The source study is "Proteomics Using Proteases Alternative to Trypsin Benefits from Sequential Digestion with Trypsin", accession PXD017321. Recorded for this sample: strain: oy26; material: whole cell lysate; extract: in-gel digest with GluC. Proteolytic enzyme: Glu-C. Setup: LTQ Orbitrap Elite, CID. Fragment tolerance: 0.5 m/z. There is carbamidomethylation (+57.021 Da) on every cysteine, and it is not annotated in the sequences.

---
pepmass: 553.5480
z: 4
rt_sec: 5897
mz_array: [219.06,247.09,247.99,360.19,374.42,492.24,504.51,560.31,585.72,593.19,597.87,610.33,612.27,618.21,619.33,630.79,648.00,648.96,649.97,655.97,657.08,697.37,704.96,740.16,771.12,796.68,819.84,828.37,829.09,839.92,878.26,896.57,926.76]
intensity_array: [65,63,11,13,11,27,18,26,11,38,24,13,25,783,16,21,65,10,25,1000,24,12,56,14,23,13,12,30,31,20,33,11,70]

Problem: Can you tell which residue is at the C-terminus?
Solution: The residue is glycine (G).

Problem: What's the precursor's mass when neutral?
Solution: A neutral mass of 2210.163 Da follows from (m/z − 1.00728) × 4.

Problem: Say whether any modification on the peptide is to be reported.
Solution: The answer is no.

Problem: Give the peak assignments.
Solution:
  655.97 y(18)^3
  618.21 y(17)^3
  926.76 y(17)^2
  648.00 y(12)^2
  219.06 a(2)
  247.09 b(2)
  704.96 y(19)^3
  878.26 y(16)^2
  828.37 y(15)^2
  771.12 y(14)^2

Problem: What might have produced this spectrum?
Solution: VFLPVDFVTADKFDKDAKVG
Match confidence: near certain, 99%